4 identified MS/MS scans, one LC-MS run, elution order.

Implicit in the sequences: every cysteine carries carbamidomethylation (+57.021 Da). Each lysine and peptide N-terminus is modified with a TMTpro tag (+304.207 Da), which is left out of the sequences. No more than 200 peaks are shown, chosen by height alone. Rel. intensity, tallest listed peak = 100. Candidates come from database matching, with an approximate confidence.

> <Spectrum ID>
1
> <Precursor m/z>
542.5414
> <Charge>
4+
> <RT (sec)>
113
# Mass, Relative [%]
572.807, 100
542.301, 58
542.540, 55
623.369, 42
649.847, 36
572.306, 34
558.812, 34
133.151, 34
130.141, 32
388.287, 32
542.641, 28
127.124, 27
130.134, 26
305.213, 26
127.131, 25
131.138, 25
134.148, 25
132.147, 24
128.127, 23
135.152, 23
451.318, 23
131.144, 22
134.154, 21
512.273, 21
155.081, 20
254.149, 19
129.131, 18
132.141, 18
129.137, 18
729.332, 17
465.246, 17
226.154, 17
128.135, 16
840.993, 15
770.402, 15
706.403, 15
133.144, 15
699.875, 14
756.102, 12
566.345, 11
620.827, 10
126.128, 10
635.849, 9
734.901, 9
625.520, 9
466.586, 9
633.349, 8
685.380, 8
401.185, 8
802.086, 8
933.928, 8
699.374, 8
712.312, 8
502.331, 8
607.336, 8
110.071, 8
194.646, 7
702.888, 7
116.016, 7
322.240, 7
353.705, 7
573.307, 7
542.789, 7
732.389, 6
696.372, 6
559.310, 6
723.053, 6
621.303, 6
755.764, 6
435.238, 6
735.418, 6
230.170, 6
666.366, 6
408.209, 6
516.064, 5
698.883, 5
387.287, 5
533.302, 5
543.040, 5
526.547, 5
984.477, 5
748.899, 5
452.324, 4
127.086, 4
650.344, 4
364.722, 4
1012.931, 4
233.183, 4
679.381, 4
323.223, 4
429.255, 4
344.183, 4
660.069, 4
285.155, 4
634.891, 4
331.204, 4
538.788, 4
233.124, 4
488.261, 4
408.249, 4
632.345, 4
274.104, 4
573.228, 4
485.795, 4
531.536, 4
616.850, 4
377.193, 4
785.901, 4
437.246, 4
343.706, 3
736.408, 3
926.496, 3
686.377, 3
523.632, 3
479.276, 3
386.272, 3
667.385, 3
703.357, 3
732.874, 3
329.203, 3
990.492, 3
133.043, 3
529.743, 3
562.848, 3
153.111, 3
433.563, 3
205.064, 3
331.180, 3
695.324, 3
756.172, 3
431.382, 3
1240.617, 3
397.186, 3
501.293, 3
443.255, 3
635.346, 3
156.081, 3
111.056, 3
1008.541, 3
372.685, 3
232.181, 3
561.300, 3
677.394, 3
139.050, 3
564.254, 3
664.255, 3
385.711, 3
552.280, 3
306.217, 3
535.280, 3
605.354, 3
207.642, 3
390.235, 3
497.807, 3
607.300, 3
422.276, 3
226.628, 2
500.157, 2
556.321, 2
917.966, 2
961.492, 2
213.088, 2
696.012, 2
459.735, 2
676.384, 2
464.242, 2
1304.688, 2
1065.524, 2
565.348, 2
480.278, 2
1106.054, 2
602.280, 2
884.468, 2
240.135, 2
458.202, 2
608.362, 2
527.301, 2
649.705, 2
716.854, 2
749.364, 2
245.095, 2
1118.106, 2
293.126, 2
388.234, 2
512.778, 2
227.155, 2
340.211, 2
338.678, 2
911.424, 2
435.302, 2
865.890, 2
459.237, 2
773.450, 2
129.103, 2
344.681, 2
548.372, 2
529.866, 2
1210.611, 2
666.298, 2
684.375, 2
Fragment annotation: tag reporter = 126.128, tag reporter = 127.124, tag reporter = 127.131, tag reporter = 128.127, tag reporter = 128.135, tag reporter = 129.131, tag reporter = 129.137, tag reporter = 130.134, tag reporter = 130.141, tag reporter = 131.138, tag reporter = 131.144, tag reporter = 132.141, tag reporter = 132.147, Imm-C(cam) = 133.043, tag reporter = 133.144, tag reporter = 133.151, tag reporter = 134.148, tag reporter = 134.154, tag reporter = 135.152, internal PGV = 254.149, cleaved tag = 305.213, cleaved tag iso1 = 306.217, y_4-CH4SO(2+) = 353.705, y_4-NH3(2+) = 377.193, y_4(2+) = 385.711, internal PGVM(+15.99) = 401.185, y_5(2+) = 435.238, a_1 = 437.246, y_1 = 451.318, y_1 iso1 = 452.324, internal PGVM(+15.99)G = 458.202, b_1 = 465.246, y_7-CH4SO(2+) = 480.278, y_7(2+) = 512.273, y_7(2+) iso1 = 512.778, prec(4+) = 542.540, prec(4+) iso1 = 542.789, prec(4+) iso2 = 543.040, b_2 = 552.280, y_2 = 566.345, b_4(2+) = 572.807, internal PGVM(+15.99)GD = 573.228, b_4(2+) iso1 = 573.307, y_3-H2O = 605.354, y_3 = 623.369, b_6(2+) = 649.847, b_6(2+) iso1 = 650.344, b_7(2+) = 699.374, y_4-CH4SO = 706.403, b_3 = 712.312, prec(3+) = 723.053, y_4 = 770.402, y_6 = 926.496
Interpretation: CSCKPGVM(+15.99)GDK [99%]
Explained intensity: 53% | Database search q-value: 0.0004 | Order taken from the database: none

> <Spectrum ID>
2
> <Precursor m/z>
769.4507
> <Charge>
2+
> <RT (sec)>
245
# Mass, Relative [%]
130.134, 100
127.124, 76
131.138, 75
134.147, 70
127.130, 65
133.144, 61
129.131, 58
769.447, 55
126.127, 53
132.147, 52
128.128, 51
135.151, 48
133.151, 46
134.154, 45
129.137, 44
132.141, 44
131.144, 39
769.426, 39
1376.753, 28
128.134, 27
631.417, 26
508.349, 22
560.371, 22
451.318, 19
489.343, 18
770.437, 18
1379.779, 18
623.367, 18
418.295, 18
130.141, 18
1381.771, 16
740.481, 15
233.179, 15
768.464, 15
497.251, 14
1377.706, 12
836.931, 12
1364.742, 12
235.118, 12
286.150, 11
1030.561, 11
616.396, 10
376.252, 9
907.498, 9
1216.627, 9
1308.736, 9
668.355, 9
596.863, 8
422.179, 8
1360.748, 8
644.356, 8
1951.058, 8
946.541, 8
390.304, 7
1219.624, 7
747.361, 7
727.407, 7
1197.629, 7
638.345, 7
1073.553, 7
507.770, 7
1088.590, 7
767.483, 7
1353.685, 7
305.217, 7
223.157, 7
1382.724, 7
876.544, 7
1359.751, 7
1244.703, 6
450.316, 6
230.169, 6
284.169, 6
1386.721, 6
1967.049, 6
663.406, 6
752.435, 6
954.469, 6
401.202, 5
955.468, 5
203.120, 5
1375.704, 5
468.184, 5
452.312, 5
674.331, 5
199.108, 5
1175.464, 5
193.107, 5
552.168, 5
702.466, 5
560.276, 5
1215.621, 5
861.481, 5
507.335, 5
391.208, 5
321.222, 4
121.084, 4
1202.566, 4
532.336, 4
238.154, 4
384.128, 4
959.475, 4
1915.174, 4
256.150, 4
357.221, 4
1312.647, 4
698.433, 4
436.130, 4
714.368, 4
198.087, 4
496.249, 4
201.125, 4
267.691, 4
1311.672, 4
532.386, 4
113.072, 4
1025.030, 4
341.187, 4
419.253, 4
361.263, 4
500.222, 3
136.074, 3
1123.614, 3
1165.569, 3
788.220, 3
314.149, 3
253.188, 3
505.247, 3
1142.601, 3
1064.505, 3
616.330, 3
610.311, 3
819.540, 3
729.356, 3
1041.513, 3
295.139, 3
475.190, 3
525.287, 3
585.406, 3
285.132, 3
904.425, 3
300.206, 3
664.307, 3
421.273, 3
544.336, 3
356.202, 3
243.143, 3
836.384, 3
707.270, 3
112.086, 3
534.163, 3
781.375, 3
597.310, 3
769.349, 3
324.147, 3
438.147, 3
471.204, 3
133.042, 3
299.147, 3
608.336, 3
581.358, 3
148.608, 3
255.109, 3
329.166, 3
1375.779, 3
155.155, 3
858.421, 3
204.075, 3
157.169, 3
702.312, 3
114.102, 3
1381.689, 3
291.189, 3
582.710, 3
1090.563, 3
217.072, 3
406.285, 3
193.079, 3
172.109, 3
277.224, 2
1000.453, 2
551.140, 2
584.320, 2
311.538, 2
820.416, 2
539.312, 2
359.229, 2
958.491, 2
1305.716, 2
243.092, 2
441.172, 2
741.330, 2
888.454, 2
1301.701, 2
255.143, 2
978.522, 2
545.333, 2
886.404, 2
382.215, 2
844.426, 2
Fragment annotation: tag reporter = 126.127, tag reporter = 127.124, tag reporter = 127.130, tag reporter = 128.128, tag reporter = 128.134, tag reporter = 129.131, tag reporter = 129.137, tag reporter = 130.134, tag reporter = 130.141, tag reporter = 131.138, tag reporter = 131.144, tag reporter = 132.141, tag reporter = 132.147, tag reporter = 133.144, tag reporter = 133.151, tag reporter = 134.147, tag reporter = 134.154, tag reporter = 135.151, a_1 = 390.304, b_1 = 418.295, y_1 = 451.318, b_2 = 489.343, y_2 = 508.349, y_7(2+) = 525.287, a_3 = 532.386, b_3 = 560.371, y_3 = 623.367, b_4 = 631.417, y_4-H2O = 752.435, prec(2+) = 769.447, y_5 = 907.498, y_6 = 978.522, b_7 = 1030.561
Interpretation: LAAAHFDGK [99%]
Explained intensity: 58% | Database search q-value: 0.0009 | Order taken from the database: H5-F6

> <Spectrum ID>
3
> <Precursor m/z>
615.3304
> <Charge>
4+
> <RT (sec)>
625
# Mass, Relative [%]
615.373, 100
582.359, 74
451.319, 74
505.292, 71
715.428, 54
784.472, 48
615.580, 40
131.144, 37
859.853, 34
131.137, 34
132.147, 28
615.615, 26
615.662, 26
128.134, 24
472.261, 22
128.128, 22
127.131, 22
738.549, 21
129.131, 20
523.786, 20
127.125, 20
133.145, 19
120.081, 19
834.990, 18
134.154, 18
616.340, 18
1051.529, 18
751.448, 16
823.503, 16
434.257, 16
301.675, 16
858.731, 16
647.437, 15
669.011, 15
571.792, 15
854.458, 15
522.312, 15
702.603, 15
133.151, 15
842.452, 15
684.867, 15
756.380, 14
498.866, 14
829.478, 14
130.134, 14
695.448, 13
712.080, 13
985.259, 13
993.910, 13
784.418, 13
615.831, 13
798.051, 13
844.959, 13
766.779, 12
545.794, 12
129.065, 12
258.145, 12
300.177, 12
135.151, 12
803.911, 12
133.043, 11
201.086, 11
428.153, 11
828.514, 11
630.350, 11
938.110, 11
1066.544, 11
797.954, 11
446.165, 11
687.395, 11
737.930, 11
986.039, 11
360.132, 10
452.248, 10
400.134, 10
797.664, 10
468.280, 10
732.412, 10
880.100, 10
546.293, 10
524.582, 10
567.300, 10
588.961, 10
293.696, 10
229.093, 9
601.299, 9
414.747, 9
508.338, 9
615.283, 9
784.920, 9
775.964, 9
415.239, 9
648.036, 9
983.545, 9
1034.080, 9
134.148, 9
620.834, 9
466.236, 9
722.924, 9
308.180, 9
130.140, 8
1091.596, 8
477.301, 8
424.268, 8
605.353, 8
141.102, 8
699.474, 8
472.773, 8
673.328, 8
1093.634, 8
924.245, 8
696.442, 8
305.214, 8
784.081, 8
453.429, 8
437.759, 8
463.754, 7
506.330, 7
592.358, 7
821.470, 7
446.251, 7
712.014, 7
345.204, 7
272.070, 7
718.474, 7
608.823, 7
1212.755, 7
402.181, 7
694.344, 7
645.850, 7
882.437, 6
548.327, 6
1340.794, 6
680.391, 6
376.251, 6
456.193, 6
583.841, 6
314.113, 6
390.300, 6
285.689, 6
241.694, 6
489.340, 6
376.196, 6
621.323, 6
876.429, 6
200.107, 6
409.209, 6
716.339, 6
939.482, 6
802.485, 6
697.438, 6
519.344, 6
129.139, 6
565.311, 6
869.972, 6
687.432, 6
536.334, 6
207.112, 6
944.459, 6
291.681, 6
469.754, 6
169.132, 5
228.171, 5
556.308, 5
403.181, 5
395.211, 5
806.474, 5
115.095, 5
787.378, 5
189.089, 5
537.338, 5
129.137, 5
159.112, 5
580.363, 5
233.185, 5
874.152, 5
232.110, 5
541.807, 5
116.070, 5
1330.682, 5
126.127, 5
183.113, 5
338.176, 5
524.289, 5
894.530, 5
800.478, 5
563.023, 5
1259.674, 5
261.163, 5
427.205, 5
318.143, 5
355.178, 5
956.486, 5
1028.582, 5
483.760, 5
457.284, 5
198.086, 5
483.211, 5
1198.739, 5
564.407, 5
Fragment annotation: Imm-F = 120.081, tag reporter = 126.127, tag reporter = 127.125, tag reporter = 127.131, tag reporter = 128.128, tag reporter = 128.134, tag reporter = 129.131, tag reporter = 129.137, tag reporter = 129.139, tag reporter = 130.134, tag reporter = 130.140, tag reporter = 131.137, tag reporter = 131.144, tag reporter = 132.147, Imm-C(cam) = 133.043, tag reporter = 133.145, tag reporter = 133.151, tag reporter = 134.148, tag reporter = 134.154, tag reporter = 135.151, internal SVA = 258.145, y_2(2+) = 291.681, cleaved tag = 305.214, internal AQC = 360.132, internal CQL = 402.181, b_1 = 434.257, y_1 = 451.319, a_2 = 477.301, y_5-NH3(2+) = 483.760, b_2 = 505.292, y_6(2+) = 556.308, y_2 = 582.359, internal PLNNFS = 673.328, y_9(2+) = 684.867, a_4 = 687.432, y_3 = 695.448, b_4 = 715.428, y_4-NH3 = 806.474, y_4 = 823.503, b_5 = 829.478, y_5 = 983.545, b_9-NH3 = 1259.674, b_10-NH3 = 1330.682
Interpretation: EAPLNNFSVAQCQLMK [99%]
Explained intensity: 33% | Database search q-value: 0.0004 | Order taken from the database: P3-L4, N6-F7, S8-A10

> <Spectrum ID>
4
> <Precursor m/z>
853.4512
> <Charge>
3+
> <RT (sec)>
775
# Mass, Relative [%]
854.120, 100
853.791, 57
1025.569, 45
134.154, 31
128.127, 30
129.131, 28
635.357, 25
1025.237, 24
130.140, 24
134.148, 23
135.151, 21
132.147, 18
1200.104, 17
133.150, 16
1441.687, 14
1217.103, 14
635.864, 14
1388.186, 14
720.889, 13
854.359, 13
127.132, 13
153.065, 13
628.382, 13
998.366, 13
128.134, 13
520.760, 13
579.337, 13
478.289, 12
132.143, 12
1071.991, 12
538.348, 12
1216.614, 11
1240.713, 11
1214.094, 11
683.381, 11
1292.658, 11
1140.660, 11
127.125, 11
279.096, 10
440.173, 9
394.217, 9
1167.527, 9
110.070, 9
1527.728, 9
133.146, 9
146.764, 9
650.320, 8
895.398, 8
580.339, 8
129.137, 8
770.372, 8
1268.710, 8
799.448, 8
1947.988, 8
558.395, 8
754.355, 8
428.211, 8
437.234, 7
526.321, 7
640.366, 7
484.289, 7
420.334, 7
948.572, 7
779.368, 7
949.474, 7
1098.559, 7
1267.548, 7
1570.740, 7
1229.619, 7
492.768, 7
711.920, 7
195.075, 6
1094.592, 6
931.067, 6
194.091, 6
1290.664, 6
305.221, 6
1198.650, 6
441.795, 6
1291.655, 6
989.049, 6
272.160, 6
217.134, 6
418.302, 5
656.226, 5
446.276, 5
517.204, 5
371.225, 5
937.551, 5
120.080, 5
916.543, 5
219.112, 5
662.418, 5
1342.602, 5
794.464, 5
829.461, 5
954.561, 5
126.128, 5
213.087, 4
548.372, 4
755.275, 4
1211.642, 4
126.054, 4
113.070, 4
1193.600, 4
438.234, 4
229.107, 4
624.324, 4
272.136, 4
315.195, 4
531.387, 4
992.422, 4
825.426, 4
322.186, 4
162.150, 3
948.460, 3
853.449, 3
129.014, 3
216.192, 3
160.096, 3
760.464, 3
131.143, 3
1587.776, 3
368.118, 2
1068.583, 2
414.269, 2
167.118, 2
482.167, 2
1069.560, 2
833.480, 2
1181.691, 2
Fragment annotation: Imm-F = 120.080, tag reporter = 126.128, tag reporter = 127.125, tag reporter = 127.132, tag reporter = 128.127, tag reporter = 128.134, tag reporter = 129.131, tag reporter = 129.137, tag reporter = 130.140, tag reporter = 131.143, tag reporter = 132.143, tag reporter = 132.147, tag reporter = 133.146, tag reporter = 133.150, tag reporter = 134.148, tag reporter = 134.154, tag reporter = 135.151, y_2 = 322.186, b_1 = 418.302, y_5 = 650.320, b_9(2+) = 683.381, y_6 = 779.368, prec(3+) = 853.449, b_6-NH3 = 937.551, y_8 = 949.474, b_6 = 954.561, b_7 = 1140.660, y_10 = 1193.600, a_8 = 1240.713, b_8 = 1268.710, y_11 = 1290.664, y_13-NH3 = 1587.776
Interpretation: IRPPADWQPPFAVEVDNFR [90%]
Explained intensity: 29% | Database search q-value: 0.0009 | Order taken from the database: R2-D6, P10-F11, A12-V13, V15-N17, F18-R19

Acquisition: The sample was obtained from Homo sapiens. Sample conditions: run type: fraction series; material: spinal cord tissue; extract: high-pH reversed-phase peptide fraction; fraction: 05. Digestion was done with trypsin. Acquired on Orbitrap Astral with HCD.